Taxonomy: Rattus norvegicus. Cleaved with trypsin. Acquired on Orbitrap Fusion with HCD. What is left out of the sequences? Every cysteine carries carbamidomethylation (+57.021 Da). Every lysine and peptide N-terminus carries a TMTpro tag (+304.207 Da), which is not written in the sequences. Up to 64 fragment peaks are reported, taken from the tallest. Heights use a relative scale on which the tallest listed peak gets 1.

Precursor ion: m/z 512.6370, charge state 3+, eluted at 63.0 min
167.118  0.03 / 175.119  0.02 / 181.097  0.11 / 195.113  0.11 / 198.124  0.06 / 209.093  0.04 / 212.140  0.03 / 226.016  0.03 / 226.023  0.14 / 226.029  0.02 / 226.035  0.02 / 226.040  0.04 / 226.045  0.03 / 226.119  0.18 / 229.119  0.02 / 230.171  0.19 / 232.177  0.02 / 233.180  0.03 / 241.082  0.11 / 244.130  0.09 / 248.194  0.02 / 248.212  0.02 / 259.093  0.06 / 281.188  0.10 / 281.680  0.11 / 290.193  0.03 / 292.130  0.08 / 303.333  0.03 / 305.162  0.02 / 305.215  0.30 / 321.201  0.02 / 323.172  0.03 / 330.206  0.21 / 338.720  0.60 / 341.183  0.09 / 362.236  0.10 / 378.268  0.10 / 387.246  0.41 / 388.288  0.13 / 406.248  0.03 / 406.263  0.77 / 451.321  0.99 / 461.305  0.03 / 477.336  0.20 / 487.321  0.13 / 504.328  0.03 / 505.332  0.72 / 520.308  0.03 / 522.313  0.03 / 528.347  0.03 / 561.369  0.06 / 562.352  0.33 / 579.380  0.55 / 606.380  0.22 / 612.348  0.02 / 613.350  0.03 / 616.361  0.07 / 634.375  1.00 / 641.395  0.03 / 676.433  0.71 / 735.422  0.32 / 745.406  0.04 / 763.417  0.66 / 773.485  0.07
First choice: TVEEPPQK, probability 0.99
Elemental formula: C56[13C]14H116N12[15N]4O21
Theoretical neutral mass: 1534.8852 Da
Precursor error: +2.6 ppm
Organism: Rattus norvegicus
Precursor neutral mass: 1534.889 Da
Order not fixed by the main ion series: none
Fragment annotation:
167.118: PP-CO internal
195.113: PP internal
198.124: PQ-CO internal
226.119: PQ internal
229.119: VE internal
241.082: EE-H2O internal
259.093: EE internal
281.680: y2-NH3++
290.193: y2++
305.215: intact tag
323.172: PPQ internal
330.206: y3-NH3++
338.720: y3++
378.268: a1
387.246: y4++
406.263: b1
451.321: y1
477.336: a2
487.321: b2-H2O
505.332: b2
561.369: y2-H2O
562.352: y2-NH3
579.380: y2
606.380: a3
616.361: b3-H2O
634.375: b3
676.433: y3
735.422: a4
745.406: b4-H2O
763.417: b4
773.485: y4